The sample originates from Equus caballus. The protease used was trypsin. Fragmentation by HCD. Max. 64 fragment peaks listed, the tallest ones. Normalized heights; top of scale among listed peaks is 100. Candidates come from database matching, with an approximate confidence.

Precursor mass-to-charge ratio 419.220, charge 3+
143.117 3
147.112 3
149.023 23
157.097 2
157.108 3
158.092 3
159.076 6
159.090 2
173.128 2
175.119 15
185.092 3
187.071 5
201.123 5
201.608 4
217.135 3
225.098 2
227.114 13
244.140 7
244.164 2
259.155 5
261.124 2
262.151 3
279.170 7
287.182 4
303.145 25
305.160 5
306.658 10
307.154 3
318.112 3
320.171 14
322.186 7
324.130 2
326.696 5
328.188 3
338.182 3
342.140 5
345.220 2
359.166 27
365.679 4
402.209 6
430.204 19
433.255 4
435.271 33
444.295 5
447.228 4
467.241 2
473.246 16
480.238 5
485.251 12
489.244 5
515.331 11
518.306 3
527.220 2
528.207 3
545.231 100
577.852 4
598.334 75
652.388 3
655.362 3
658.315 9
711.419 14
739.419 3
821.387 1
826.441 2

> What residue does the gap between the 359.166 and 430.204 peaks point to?
For a gap of 71.038, the match is alanine (A), with residue mass 71.037.

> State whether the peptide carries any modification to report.
None to report.

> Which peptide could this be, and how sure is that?
SRDADLYRFL 99%

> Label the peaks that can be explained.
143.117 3 ?
147.112 3 ?
149.023 23 ?
157.097 2 ?
157.108 3 ?
158.092 3 ?
159.076 6 internal DA-CO
159.090 2 ?
173.128 2 ?
175.119 15 ?
185.092 3 ?
187.071 5 internal DA
201.123 5 ?
201.608 4 ?
217.135 3 ?
225.098 2 ?
227.114 13 b2-NH3
244.140 7 b2
244.164 2 ?
259.155 5 ?
261.124 2 ?
262.151 3 ?
279.170 7 y2
287.182 4 ?
303.145 25 ?
305.160 5 ?
306.658 10 ?
307.154 3 ?
318.112 3 ?
320.171 14 internal YR
322.186 7 ?
324.130 2 ?
326.696 5 ?
328.188 3 ?
338.182 3 ?
342.140 5 b3-NH3
345.220 2 ?
359.166 27 b3
365.679 4 ?
402.209 6 a4
430.204 19 b4
433.255 4 internal LYR
435.271 33 y3
444.295 5 ?
447.228 4 ?
467.241 2 internal YRF
473.246 16 ?
480.238 5 b8-H2O++
485.251 12 ?
489.244 5 b8++
515.331 11 ?
518.306 3 ?
527.220 2 b5-H2O
528.207 3 b5-NH3
545.231 100 b5
577.852 4 ?
598.334 75 y4
652.388 3 ?
655.362 3 ?
658.315 9 b6
711.419 14 y5
739.419 3 ?
821.387 1 ?
826.441 2 y6

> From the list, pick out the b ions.
b2, b3, b4, b5, b6 and b8.

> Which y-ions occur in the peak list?
y2, y3, y4, y5 and y6.

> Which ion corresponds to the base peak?
Ion b5 is the peak at m/z 545.231: the first 5 residues (SRDAD), charge 1+.

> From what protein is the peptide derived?
Armadillo repeat containing 3 (ARMC3, A0A9L0S4T7), residues 865 to 874.